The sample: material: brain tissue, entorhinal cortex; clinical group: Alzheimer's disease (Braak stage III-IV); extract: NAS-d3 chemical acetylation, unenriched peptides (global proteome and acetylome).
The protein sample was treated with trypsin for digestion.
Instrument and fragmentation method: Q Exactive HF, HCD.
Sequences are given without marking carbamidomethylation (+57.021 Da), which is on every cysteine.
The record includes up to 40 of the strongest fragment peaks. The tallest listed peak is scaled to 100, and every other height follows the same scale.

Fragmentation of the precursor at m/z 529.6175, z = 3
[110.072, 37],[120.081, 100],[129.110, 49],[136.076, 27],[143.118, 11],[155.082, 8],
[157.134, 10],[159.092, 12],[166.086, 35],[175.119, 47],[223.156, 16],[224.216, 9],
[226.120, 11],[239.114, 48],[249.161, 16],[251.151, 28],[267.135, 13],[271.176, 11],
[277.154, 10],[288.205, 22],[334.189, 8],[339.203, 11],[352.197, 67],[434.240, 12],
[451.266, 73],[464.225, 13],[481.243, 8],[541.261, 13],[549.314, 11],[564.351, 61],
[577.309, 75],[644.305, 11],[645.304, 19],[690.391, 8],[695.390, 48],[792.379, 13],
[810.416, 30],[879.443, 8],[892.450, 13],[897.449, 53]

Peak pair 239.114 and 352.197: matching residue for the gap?
Observed difference: 113.083. Matching residue: leucine or isoleucine (L/I). Residue mass: 113.084.

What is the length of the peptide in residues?
14 residues long.

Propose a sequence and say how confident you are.
THLPGAISDMIYIR, almost certain, 99%

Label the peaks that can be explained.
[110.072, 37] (imm H),[120.081, 100] (?),[129.110, 49] (?),[136.076, 27] (imm Y),[143.118, 11] (?),[155.082, 8] (internal-PG),
[157.134, 10] (?),[159.092, 12] (?),[166.086, 35] (?),[175.119, 47] (y1+),[223.156, 16] (internal-HL-CO),[224.216, 9] (?),
[226.120, 11] (internal-PGA),[239.114, 48] (b2+),[249.161, 16] (internal-IY-CO),[251.151, 28] (internal-HL),[267.135, 13] (?),[271.176, 11] (y2-NH3+),
[277.154, 10] (internal-IY),[288.205, 22] (y2+),[334.189, 8] (b3-H2O+),[339.203, 11] (internal-LPGA),[352.197, 67] (b3+),[434.240, 12] (y3-NH3+),
[451.266, 73] (y3+),[464.225, 13] (?),[481.243, 8] (?),[541.261, 13] (internal-PGAISD),[549.314, 11] (a6+),[564.351, 61] (y4+),
[577.309, 75] (b6+),[644.305, 11] (?),[645.304, 19] (?),[690.391, 8] (b7+),[695.390, 48] (y5+),[792.379, 13] (?),
[810.416, 30] (y6+),[879.443, 8] (y7-H2O+),[892.450, 13] (b9+),[897.449, 53] (y7+)

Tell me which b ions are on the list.
b2, b3, b6, b7 and b9.

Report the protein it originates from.
D-beta-hydroxybutyrate dehydrogenase, mitochondrial (BDH1, Q02338), residues 330 to 343.

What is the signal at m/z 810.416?
The m/z 810.416 peak is y6+, meaning the last 6 residues (DMIYIR), charge 1+.

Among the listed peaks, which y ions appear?
y1, y2, y3, y4, y5, y6 and y7.